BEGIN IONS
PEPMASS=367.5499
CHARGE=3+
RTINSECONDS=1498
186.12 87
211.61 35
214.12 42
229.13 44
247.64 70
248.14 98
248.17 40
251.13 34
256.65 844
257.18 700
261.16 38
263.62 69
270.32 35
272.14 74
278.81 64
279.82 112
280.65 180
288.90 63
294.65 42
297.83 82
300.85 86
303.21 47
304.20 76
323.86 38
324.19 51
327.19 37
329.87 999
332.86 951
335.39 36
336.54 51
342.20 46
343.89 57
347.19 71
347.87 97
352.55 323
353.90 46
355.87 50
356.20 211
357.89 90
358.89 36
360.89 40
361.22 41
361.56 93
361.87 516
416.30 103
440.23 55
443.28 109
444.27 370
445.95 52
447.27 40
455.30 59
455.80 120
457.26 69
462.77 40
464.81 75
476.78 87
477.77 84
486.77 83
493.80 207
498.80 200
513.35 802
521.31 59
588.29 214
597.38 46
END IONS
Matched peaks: 303.21 [y(2) +RK] | 416.30 [y(3) +I] | 513.35 [y(4) +P] | 257.18 [y(4)(2+)] | 444.27 [y(7)(2+) +RSM] | 493.80 [y(8)(2+) +V] | 214.12 [b(2) +NV] | 457.26 [b(4) +RS] | 229.13 [b(4)(2+)] | 588.29 [b(5) +M] | 294.65 [b(5)(2+)] | 477.77 [b(8)(2+) +PIR] | 440.23 [b(4)-NH3] | 186.12 [a(2)] | 361.87 [p-NH3(3+)]
Candidate: NVRSMPIRK [high]
Monoisotopic mass: 1099.6284 Da | Mass error: -0.5 ppm | Bond coverage: 7 of 8 | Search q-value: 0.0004 | Precursor neutral mass: 1099.628 Da | Residues the ladder does not order: R3-S4

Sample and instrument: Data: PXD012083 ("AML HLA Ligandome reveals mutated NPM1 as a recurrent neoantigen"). Biological source: Homo sapiens. The sample: material: peripheral blood mononuclear cells; clinical group: acute myeloid leukemia; extract: HLA-bound peptides (immunoprecipitation). A protease was not used on the sample before the peptides were measured. The fragmentation method was CID.